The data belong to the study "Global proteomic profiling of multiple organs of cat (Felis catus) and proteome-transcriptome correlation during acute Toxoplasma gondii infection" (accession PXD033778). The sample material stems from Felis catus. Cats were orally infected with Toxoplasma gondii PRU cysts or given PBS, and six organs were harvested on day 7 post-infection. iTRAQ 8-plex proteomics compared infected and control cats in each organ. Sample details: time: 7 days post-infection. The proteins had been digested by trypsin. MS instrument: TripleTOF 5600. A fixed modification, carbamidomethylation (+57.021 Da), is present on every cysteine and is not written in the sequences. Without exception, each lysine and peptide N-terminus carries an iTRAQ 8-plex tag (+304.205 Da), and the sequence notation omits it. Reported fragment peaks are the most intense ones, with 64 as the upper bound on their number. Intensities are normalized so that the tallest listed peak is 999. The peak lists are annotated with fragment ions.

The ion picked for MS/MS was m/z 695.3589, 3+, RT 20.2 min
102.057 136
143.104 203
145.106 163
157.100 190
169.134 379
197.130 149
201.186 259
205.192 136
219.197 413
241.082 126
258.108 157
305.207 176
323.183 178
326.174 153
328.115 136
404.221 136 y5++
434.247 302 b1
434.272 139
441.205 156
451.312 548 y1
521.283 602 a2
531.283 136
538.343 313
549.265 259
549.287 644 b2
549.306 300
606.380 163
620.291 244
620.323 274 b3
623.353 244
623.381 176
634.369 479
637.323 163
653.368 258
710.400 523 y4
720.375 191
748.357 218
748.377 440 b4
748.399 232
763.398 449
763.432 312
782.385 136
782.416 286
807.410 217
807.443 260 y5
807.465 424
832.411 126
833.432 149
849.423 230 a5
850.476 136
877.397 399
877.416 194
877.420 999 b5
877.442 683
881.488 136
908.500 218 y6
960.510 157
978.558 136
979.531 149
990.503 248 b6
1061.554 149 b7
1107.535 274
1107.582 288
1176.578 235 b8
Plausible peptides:
  EDAQEIADTPSGDK	high
Molecular formula: C73[13C]14H142N22[15N]2O34
Calculated monoisotopic mass: 2083.0531 Da
Protein: Annexin (ANXA6, A0ABI7Y8N5)
Residues: 588-601
Species: Felis catus
Precursor neutral mass: 2083.055 Da
Stretches of unproven order: S11-D13